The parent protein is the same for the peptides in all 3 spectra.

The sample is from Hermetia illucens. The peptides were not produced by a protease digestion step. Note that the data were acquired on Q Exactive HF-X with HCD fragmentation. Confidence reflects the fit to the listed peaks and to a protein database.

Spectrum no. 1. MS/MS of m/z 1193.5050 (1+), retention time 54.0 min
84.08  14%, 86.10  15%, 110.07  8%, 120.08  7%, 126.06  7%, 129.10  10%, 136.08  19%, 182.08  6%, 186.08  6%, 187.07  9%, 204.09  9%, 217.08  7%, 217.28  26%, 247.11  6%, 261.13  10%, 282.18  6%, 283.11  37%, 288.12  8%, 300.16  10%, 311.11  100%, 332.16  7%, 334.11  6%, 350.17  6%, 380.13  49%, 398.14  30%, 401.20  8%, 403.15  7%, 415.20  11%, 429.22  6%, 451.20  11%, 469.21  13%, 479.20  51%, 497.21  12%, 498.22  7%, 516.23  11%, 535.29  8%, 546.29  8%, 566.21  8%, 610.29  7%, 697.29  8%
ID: M(+15.99)YSVLGETDY 99%
Peak assignments: 311.11 b2, 283.11 a2, 398.14 b3, 136.08 imm. Y, 86.10 imm. L/I, 469.21 a4, 497.21 b4, 300.16 int LGE, 187.07 int GE, 288.12 int GET, 546.29 b5-CH4SO, 566.21 y5-H2O, 401.20 int LGET, 217.08 int TD, 403.15 int GETD, 332.16 int YSV-H2O, 610.29 b5, 182.08 y1, 350.17 int YSV, 247.11 b2-CH4SO

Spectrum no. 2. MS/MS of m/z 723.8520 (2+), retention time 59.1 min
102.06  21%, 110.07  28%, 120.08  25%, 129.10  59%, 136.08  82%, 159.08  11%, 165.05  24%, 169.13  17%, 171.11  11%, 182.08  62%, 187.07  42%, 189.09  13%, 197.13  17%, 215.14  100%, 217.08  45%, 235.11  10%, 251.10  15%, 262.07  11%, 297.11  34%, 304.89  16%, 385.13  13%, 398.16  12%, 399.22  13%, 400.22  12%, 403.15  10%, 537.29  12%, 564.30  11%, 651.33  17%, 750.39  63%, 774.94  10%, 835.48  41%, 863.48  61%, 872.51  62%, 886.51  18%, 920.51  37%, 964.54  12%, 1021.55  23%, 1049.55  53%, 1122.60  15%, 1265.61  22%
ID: RLMYSVLGETDY 99%
Peak assignments: 136.08 imm. Y, 750.39 b6, 182.08 y1, 863.48 b7, 1049.55 b9, 835.48 a7, 920.51 b8, 297.11 y2, 1021.55 a9, 1265.61 b11, 102.06 imm. E, 651.33 b5, 399.22 int VLGE, 398.16 y3, 564.30 b4, 403.15 int GETD

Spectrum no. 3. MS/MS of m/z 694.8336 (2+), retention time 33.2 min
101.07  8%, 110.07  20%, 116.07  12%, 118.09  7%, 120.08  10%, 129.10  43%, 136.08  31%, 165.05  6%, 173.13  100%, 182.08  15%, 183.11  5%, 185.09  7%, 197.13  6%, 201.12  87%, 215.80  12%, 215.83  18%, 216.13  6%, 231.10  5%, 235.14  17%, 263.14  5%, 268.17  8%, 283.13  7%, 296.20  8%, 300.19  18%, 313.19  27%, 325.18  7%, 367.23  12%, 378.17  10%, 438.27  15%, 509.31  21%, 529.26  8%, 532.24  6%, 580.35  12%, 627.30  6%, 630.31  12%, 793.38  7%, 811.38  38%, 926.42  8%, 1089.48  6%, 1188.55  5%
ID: TVVYDPSKSETY 99%
Peak assignments: 173.13 a2, 201.12 b2, 811.38 y7, 136.08 imm. Y, 313.19 int PSK, 300.19 b3, 235.14 int VY-CO, 182.08 y1, 630.31 int PSKSET, 378.17 int VYD, 529.26 int PSKSE, 926.42 y8, 793.38 y7-H2O, 185.09 int PS, 283.13 y2, 216.13 int SK, 1089.48 y9, 627.30 y5, 263.14 int VY, 231.10 int ET, 183.11 b2-H2O, 1188.55 y10

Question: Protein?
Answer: Zasp-like motif domain-containing protein (HERILL_LOCUS6172, A0A7R8YRT3).

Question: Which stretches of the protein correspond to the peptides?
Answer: TVVYDPSKSETY (146-157), RLMYSVLGETDY (227-238), MYSVLGETDY (229-238).

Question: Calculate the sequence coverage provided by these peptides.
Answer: Covered residues: 24/238 (10%).